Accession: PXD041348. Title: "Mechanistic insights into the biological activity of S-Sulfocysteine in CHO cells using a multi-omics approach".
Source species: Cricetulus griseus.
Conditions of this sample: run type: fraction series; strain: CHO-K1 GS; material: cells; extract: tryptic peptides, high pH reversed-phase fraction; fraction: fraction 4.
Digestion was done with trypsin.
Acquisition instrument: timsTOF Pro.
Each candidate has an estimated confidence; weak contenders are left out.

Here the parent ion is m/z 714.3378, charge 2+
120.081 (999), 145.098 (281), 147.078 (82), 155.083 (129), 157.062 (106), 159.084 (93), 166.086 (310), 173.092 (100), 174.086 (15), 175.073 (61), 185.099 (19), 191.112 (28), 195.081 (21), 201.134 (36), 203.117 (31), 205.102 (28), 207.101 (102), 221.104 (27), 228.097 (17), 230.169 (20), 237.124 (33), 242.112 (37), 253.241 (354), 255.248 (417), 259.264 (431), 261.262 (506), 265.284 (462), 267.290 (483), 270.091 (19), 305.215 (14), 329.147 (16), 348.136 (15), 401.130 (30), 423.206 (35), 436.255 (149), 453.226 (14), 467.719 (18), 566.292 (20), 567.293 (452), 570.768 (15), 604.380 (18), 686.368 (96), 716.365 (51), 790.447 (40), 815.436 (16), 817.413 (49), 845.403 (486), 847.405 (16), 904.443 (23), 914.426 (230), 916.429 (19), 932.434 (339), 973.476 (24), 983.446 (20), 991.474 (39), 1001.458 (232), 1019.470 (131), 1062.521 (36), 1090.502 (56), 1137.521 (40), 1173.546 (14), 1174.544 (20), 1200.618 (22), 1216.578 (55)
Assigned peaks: 166.086 -> y1; 237.124 -> y2; 436.255 -> b1; 567.293 -> b2; 845.403 -> b4; 932.434 -> b5; 1019.470 -> b6; 1090.502 -> b7; 914.426 -> b5-H2O; 1001.458 -> b6-H2O; 1173.546 -> b8-H2O; 686.368 -> a3; 817.413 -> a4; 904.443 -> a5; 991.474 -> a6; 145.098 -> int. AT-CO; 147.078 -> int. SS-CO; 155.083 -> int. AT-H2O; 157.062 -> int. SS-H2O; 173.092 -> int. AT; 175.073 -> int. SS; 120.081 -> imm(F); 305.215 -> cleaved tag
Sequence: [TMTpro]-MMFMSSATAF
ID confidence: very strong, 99%
Could also be: none
Mods: a TMTpro tag on the N-terminus
Molecular formula: C57[13C]7H99N11[15N]2O17S3
Calculated monoisotopic mass: 1426.6620 Da
Mass error: -0.6 ppm
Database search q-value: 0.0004
Peptide ends: one end was not made by the enzyme
Order taken from the database: F3-M4